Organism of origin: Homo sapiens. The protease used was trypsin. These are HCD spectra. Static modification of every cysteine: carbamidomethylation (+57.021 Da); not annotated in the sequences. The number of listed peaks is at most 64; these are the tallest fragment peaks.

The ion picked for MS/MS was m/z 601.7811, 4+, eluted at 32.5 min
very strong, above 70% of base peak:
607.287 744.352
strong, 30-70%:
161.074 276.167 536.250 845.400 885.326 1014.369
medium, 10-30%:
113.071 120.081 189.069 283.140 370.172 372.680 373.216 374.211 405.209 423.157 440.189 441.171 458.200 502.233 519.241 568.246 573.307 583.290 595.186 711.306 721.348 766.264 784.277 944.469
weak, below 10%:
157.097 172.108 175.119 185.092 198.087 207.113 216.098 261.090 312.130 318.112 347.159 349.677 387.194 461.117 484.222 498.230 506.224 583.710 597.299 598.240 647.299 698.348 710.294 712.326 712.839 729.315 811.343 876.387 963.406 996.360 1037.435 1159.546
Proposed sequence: QGGSQPSSFSPGQSQVTPQDQEK
Confidence: probable
Mods: none
Calculated monoisotopic mass: 2403.0939 Da
Matched intensity: 38%
Backbone bonds with an ion: 9 of 22
Protein's organism: Homo sapiens
Observed mass: 2403.095 Da
Residues whose order the peaks leave open: Q1-Q5, P6-S8, P11-Q15, D20-K23
Labelled peaks:
744.352 → y6
845.400 → y7
458.200 → b5
120.081 → imm. F
283.140 → PGQ internal
944.469 → y8
372.680 → y6^2
440.189 → b5-18
721.348 → y13^2
711.306 → b8-18
519.241 → y4
441.171 → b5-17
370.172 → GSQP internal
597.299 → PGQSQV internal
498.230 → PGQSQ internal
647.299 → y5
506.224 → PSSFS internal
729.315 → b8
876.387 → b9
312.130 → b4-18
712.839 → y13-17^2